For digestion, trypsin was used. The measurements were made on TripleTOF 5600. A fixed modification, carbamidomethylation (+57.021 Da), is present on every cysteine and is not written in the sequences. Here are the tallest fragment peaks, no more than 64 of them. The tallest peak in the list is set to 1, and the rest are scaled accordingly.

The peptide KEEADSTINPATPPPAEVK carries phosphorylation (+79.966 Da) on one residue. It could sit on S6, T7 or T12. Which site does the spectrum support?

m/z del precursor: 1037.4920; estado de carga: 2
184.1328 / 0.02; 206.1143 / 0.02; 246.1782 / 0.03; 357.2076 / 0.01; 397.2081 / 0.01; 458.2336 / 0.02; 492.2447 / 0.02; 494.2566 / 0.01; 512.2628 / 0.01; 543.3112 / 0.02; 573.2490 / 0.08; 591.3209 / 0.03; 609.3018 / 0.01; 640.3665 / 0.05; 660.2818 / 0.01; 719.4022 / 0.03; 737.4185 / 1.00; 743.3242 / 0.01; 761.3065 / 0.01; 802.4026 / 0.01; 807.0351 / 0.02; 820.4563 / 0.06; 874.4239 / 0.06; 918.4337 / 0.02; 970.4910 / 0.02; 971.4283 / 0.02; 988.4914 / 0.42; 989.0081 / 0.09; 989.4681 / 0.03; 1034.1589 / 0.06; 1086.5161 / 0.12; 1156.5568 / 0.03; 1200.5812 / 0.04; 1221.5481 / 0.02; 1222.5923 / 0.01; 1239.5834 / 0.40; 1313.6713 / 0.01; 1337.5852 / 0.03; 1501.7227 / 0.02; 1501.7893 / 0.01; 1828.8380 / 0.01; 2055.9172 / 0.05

Supporting ion data: b8 at 874.4239, y10 at 1086.5161 and y11 at 1200.5812. Fit: T12, not T7. The ion evidence from b8 at 874.4239, y10 at 1086.5161 and y11 at 1200.5812 matches a modified T12 and not a modification on S6. The peptide is KEEADSTINPAT(+79.97)PPPAEVK; the site is T12.

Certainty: 99%
Labelled peaks:
mz,ion
737.42,y7
988.49,precursor-H3PO4++
1239.58,b12-H3PO4
1086.52,y10
573.25,b5
874.42,b8
820.46,y8-H3PO4
640.37,y6
1200.58,y11
719.40,y7-H2O
989.47,y9
1156.56,b11
246.18,y2
1337.59,b12
543.31,y5
1501.72,y14
458.23,b4
971.43,b9-NH3
492.24,int(PPPAE)
918.43,y8
357.21,y3-H2O
397.21,int(PAEV)
743.32,b7-H2O
660.28,b6
1313.67,y12